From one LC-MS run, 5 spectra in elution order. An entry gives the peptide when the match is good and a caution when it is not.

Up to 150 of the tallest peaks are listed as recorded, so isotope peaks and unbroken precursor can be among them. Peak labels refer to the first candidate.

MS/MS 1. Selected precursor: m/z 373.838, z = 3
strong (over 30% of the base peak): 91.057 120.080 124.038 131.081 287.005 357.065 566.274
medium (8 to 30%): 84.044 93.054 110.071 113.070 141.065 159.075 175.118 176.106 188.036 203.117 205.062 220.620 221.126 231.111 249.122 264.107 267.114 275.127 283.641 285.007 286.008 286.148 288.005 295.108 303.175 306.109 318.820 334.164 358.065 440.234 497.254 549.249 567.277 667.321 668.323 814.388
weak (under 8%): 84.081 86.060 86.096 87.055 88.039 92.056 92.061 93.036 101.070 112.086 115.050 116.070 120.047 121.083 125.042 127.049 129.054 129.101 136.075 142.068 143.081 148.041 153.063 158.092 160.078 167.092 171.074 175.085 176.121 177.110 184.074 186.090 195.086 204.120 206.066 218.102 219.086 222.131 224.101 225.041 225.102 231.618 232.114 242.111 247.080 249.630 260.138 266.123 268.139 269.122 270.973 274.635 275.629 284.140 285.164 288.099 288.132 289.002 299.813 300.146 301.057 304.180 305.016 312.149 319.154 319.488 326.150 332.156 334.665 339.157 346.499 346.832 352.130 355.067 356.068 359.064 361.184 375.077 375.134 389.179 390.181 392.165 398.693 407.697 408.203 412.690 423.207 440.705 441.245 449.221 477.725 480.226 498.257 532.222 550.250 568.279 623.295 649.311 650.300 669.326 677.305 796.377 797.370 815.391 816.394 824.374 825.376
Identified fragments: no ion series assigned
Candidate: no peptide assigned

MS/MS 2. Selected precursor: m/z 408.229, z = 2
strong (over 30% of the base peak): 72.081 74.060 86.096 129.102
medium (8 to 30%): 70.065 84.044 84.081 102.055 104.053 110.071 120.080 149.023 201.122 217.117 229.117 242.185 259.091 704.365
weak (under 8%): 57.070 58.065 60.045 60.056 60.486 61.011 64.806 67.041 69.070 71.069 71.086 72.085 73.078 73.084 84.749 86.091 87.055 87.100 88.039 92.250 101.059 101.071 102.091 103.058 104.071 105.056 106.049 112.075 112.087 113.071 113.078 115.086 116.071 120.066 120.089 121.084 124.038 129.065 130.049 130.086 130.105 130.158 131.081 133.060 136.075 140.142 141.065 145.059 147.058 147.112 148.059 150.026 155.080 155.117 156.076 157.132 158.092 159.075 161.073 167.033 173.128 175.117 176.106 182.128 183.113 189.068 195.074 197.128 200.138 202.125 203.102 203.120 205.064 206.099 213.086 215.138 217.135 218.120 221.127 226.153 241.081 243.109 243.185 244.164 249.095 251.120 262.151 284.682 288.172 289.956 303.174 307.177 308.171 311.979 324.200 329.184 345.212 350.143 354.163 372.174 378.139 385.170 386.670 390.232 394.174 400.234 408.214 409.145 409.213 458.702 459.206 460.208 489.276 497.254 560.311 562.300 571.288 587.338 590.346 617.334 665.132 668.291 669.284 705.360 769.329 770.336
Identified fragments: no ion series assigned
Candidate: no peptide assigned

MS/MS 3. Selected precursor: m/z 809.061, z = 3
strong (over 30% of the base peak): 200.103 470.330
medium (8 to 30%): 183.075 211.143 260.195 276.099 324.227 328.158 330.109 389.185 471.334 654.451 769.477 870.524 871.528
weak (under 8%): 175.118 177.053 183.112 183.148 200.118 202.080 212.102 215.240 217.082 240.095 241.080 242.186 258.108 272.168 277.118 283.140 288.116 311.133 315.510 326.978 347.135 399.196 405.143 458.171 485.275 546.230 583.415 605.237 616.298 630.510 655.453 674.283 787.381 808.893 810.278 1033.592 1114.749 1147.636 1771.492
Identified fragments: 260.195 (y(2) +LK), 470.330 (y(4) +PL), 583.415 (y(5) +L), 654.451 (y(6) +A), 769.477 (y(7) +D), 870.524 (y(8) +T), 1033.592 (y(9) +Y), 1147.636 (y(10) +N), 200.103 (b(2) +AQ), 328.158 (b(3) +Q), 399.196 (b(4) +A), 546.230 (b(5) +M[Oxidation]), 674.283 (b(6) +Q), 787.381 (b(7) +L), 242.186 (y(2)-H2O), 183.075 (b(2)-NH3), 311.133 (b(3)-NH3), 183.148 (int LP-CO), 202.080 (int SN), 211.143 (int LP), 217.082 (int ES), 240.095 (int QE-H2O), 258.108 (int QE), 276.099 (int M[Oxidation]Q), 288.116 (int TDA), 324.227 (int LPL), 347.135 (int QAM[Oxidation]), 389.185 (int M[Oxidation]QL), 405.143 (int M[Oxidation]QE), 471.334 (y(4) isotope), 655.453 (y(6) isotope), 871.528 (y(8) isotope)
Candidate: AQQAM[Oxidation]QLM[Oxidation]QESNYTDALPLLK
Match confidence: 99%
Modified residues: oxidation on M5 and oxidation on M8 | Backbone bonds with an ion: 14 of 20 | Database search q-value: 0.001

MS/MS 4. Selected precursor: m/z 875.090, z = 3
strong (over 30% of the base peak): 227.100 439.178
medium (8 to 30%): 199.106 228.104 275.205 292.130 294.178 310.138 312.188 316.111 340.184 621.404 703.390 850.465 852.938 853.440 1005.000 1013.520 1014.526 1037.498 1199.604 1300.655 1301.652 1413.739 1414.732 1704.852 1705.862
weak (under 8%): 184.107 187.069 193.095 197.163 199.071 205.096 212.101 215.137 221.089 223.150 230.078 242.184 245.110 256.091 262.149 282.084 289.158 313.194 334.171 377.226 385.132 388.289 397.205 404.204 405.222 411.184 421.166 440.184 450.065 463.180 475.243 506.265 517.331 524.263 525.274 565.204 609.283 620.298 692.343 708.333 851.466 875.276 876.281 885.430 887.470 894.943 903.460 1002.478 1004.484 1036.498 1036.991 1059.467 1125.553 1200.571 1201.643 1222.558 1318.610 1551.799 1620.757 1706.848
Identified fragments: 275.205 (y(2) +KK), 388.289 (y(3) +L), 517.331 (y(4) +E), 703.390 (y(6) +GE), 850.465 (y(7) +F), 1013.520 (y(8) +Y), 1199.604 (y(9) +W), 1300.655 (y(10) +T), 1413.739 (y(11) +L), 1704.852 (y(14) +PGH), 852.938 (y(14)++), 1036.498 (y(17)++ +GYM[Oxidation]), 310.138 (b(3) +[Gln->pyro-Glu]-QTP), 439.178 (b(4) +E), 609.283 (b(6) +IG), 292.130 (b(3)-H2O), 421.166 (b(4)-H2O), 411.184 (a(4)), 316.111 (int GEE), 334.171 (int IGY), 340.184 (int PEI), 397.205 (int PEIG), 405.222 (int PGHL), 463.180 (int FGEE), 506.265 (int PGHLT), 692.343 (int PGHLTW), 440.184 (b(4) isotope), 851.466 (y(7) isotope), 853.440 (y(14)++ isotope), 1014.526 (y(8) isotope), 1036.991 (y(17)++ isotope), 1037.498 (y(17)++ 2nd isotope), 1301.652 (y(10) isotope), 1414.732 (y(11) isotope), 1705.862 (y(14) isotope)
Candidate: [Gln->pyro-Glu]-QTPEIGYM[Oxidation]PGHLTWYFGEELKK
Match confidence: 99%
Modified residues: cyclisation to pyroglutamate on the N-terminus and oxidation on M8 | Backbone bonds with an ion: 14 of 21 | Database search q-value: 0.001

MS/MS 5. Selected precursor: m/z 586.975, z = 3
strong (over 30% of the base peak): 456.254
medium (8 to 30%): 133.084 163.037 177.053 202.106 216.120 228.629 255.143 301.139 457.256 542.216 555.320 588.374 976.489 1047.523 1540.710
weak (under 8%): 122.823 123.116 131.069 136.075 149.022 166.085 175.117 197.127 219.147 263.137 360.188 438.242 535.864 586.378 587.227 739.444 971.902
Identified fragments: no ion series assigned
Candidate: none found

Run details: Protease used: trypsin. The peptide ions were fragmented by HCD.